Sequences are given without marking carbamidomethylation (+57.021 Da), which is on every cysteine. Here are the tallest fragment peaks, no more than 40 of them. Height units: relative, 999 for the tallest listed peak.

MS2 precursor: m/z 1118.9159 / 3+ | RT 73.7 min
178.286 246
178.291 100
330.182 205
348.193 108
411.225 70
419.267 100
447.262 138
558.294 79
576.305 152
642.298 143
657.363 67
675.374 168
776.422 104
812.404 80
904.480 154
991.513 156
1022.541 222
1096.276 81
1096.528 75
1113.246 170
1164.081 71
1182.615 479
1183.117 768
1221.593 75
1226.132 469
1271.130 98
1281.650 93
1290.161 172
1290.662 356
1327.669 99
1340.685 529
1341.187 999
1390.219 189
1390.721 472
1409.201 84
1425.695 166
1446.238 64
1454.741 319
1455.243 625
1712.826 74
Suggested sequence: FSLVEVTQSPSLLLQGMVGSQMPIAVSHGEGR, probability 90%
Monoisotopic mass: 3353.7112 Da
Error: +4.4 ppm
Explained intensity: 89%
Backbone bonds with an ion: 13 of 31
Observed mass: 3353.726 Da
Labelled peaks:
642.298,y6
812.404,y8
1022.541,y10
1281.650,y12
1425.695,y14
1712.826,y17
1182.615,y23(2+)
1226.132,y24(2+)
1290.161,y25(2+)
1340.685,y26(2+)
1390.219,y27(2+)
1454.741,y28(2+)
348.193,b3
447.262,b4
576.305,b5
675.374,b6
776.422,b7
904.480,b8
991.513,b9
1446.238,y28-NH3(2+)
330.182,b3-H2O
558.294,b5-H2O
657.363,b6-H2O
419.267,a4
1113.246,prec-NH3(3+)
1183.117,y23(2+) iso1
1290.662,y25(2+) iso1
1341.187,y26(2+) iso1
1390.721,y27(2+) iso1
1455.243,y28(2+) iso1

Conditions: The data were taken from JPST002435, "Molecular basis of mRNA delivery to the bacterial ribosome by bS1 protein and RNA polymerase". This one is from Escherichia coli. Experimental condition: fraction: peptide SEC fraction 5. Cleavage enzyme: trypsin. The mass spectrometer used was Orbitrap Fusion Lumos, with HCD as the fragmentation method.